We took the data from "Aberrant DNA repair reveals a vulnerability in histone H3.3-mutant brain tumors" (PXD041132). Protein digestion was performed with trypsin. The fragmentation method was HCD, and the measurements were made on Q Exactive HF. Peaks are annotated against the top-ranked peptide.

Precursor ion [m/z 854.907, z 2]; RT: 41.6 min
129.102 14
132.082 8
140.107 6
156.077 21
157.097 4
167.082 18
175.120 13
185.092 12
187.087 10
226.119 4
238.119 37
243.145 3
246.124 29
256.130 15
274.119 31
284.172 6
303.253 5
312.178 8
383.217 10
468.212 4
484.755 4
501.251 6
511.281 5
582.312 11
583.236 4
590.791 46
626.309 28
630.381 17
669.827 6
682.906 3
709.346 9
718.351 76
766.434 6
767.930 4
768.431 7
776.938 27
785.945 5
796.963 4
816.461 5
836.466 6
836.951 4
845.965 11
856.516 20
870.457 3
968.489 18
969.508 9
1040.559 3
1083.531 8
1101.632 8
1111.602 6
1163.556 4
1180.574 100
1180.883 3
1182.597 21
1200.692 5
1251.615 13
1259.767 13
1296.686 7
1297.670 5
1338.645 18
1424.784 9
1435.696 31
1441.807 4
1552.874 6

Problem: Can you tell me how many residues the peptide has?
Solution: 15 residues in total.

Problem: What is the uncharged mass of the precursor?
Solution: First m/z − 1.00728, then × 2: 1707.799 Da.

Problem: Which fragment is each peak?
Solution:
y1+ +R 175.12
y2+ +H 312.18
y3+ +A 383.22
y5+ +AQ 582.31
y6+ +K(prop) 766.43
y8+ +DS 968.49
y8++ 484.76
y9+ +D 1083.53
y10+ +P 1180.57
y10++ 590.79
y11+ +A 1251.62
y11++ 626.31
y12+ +S 1338.65
y12++ 669.83
y13+ +P 1435.70
y13++ 718.35
b2+ +SW 274.12
y10-NH3+ 1163.56
y13-H2O++ 709.35
a2+ 246.12
PS-CO internal 157.10
PS-H2O internal 167.08
PS internal 185.09
PSA-H2O internal 238.12
PSA internal 256.13
PSAPD internal 468.21
PSAPDD internal 583.24

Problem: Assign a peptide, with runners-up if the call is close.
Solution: SWPSAPDDSK(prop)AQAHR, probable

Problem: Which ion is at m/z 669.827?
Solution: m/z 669.827: y12++, the last 12 residues (SAPDDSKAQAHR), charge 2+.

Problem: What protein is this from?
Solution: PDZ and LIM domain protein 4 (PDLIM4, P50479), residues 87 to 101.